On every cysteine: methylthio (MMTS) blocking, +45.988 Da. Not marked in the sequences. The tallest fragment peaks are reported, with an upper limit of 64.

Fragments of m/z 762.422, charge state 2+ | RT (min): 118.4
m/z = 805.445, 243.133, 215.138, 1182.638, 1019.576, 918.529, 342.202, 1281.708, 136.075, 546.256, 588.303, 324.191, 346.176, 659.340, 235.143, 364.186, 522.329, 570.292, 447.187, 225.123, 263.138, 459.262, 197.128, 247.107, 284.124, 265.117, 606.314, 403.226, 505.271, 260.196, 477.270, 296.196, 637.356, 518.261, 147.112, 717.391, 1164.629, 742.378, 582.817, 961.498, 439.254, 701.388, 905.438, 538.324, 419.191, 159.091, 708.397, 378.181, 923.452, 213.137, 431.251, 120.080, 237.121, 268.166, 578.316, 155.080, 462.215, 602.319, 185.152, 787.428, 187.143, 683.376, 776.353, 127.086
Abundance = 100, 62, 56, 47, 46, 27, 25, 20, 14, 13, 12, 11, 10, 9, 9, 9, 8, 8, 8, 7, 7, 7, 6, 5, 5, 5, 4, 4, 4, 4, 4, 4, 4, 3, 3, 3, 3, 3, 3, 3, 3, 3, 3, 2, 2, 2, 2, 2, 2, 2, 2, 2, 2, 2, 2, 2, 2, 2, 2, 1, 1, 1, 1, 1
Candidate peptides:
1) EIVYTLPADYVLK (99%)
Share of listed intensity explained: 88% | Cleavages seen: 10 of 12 | Protein's organism: Heligmosomoides polygyrus | Observed mass: 1522.829 Da
Ion assignments: 147.11 (y1), 260.20 (y2), 522.33 (y4), 637.36 (y5), 708.40 (y6), 805.45 (y7), 403.23 (y7^2), 918.53 (y8), 1019.58 (y9), 1182.64 (y10), 1281.71 (y11), 243.13 (b2), 342.20 (b3), 606.31 (b5), 787.43 (y7-H2O), 1164.63 (y10-H2O), 582.82 (y10-H2O^2), 225.12 (b2-H2O), 324.19 (b3-H2O), 588.30 (b5-H2O), 701.39 (b6-H2O), 215.14 (a2), 578.32 (a5), 235.14 (internal-VY-CO), 237.12 (internal-YT-CO), 247.11 (internal-YT-H2O), 263.14 (internal-VY), 265.12 (internal-YT), 284.12 (internal-PAD), 346.18 (internal-VYT-H2O), 364.19 (internal-VYT), 447.19 (internal-PADY), 477.27 (internal-IVYT), 546.26 (internal-PADYV), 659.34 (internal-PADYVL), 136.08 (immonium Y)

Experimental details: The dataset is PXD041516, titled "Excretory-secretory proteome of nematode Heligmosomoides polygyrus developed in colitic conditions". The sample was taken from Heligmosomoides polygyrus bakeri. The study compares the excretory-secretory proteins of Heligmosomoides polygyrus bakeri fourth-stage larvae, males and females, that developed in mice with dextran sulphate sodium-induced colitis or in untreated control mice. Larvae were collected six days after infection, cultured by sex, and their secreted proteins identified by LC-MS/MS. Recorded for this sample: material: excretory-secretory products; time: L4 stage (6 days post infection). The proteins underwent trypsin digestion. The mass spectrometer was LTQ Orbitrap Elite.